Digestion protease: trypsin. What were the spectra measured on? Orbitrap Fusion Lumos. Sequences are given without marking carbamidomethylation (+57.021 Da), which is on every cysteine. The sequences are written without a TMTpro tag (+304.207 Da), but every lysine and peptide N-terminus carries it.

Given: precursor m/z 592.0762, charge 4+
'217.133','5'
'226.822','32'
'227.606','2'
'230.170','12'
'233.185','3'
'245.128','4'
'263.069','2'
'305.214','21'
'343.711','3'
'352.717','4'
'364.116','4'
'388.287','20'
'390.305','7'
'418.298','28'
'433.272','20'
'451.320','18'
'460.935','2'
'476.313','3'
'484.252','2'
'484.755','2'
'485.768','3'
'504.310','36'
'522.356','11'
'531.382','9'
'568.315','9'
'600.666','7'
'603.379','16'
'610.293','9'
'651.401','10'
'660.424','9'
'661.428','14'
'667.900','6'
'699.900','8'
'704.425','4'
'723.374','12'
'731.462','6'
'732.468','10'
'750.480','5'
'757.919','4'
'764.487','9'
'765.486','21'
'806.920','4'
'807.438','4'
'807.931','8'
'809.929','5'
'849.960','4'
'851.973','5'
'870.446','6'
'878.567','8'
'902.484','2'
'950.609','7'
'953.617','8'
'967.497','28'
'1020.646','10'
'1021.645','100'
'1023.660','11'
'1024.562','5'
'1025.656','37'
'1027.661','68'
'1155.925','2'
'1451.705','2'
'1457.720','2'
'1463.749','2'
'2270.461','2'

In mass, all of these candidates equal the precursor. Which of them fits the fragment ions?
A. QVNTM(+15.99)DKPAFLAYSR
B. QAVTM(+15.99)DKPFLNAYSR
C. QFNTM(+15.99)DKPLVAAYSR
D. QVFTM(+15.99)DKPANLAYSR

B, QAVTM(+15.99)DKPFLNAYSR. Looking at matched b and y ions, we get 2 for A, 11 for B, 1 for C and 2 for D.

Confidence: 0.99
Marked peaks:
| m/z | ion |
|---|---|
| 305.214 | whole tag |
| 364.116 | int. TM(+15.99)D |
| 433.272 | b1 |
| 476.313 | a2 |
| 484.252 | y8(2+) |
| 484.755 | y8(2+) M+1 |
| 504.310 | b2 |
| 603.379 | b3 |
| 610.293 | y5 |
| 699.900 | b7(2+) |
| 704.425 | b4 |
| 723.374 | y6 |
| 757.919 | y10(2+) |
| 870.446 | y7 |
| 902.484 | b6-CH4SO |
| 967.497 | y8 |